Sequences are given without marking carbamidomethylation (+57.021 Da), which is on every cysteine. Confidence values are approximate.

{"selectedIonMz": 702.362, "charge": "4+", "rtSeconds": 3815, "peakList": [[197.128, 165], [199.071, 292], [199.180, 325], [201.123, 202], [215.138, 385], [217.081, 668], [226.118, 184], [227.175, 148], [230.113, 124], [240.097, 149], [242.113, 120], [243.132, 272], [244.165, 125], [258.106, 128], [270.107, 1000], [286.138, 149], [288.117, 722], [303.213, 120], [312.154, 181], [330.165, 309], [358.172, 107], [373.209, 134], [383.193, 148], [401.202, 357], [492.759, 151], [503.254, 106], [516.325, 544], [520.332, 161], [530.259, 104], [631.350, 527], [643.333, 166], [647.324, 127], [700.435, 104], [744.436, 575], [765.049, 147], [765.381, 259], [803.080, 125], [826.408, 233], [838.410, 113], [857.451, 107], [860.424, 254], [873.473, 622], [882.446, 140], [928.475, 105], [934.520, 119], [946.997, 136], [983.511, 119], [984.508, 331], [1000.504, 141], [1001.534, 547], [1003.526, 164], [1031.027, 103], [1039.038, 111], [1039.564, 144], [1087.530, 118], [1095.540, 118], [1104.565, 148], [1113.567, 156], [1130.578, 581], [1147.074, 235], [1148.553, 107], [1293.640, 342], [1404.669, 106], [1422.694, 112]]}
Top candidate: ASELLSEANKLTQQYEQELDNVRK
Conf.: high
Modified residues: none; Theoretical neutral mass: 2805.4145 Da; Explained intensity: 76%; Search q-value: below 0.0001; Protein match: ATP synthase subunit b', chloroplastic (atpF2, A0T0E8); Taxon: Phaeodactylum tricornutum; Neutral mass: 2805.419 Da; Order not fixed by the main ion series: A1-E3, S6-E7, N9-K10, L11-Q14, N21-V22, R23-K24
Fragment assignments: b3-H2O 270.107 | b3 288.117 | int(SE) 217.081 | y7 873.473 | y9 1130.578 | y6 744.436 | y8 1001.534 | y4 516.325 | y5 631.350 | int(LT) 215.138 | b4 401.202 | y10 1293.640 | y8-NH3 984.508 | int(LL-CO) 199.180 | int(SEL) 330.165 | int(SE-H2O) 199.071 | int(EL) 243.132 | y19^3+i 765.381 | y19^2 1147.074 | int(LS) 201.123 | int(SEL-H2O) 312.154 | int(LT-H2O) 197.128 | y16^2 1003.526 | y8-NH3^2 492.759 | int(EQ-H2O) 240.097 | b4-H2O 383.193 | int(LL) 227.175 | y19^3 765.049 | y14^2 882.446 | a4 373.209 | int(EQ) 258.106 | y10^2 647.324 | int(TQ) 230.113 | y2 303.213 | y17^2 1039.038 | int(TQQ) 358.172 | y11-NH3 1404.669

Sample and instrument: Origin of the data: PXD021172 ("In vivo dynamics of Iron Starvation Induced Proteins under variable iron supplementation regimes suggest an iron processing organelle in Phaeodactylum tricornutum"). The sample comes from Phaeodactylum tricornutum. Conditions of this sample: material: cells. The proteins were cleaved with trypsin. Tandem mass spectra were obtained on Q Exactive Plus.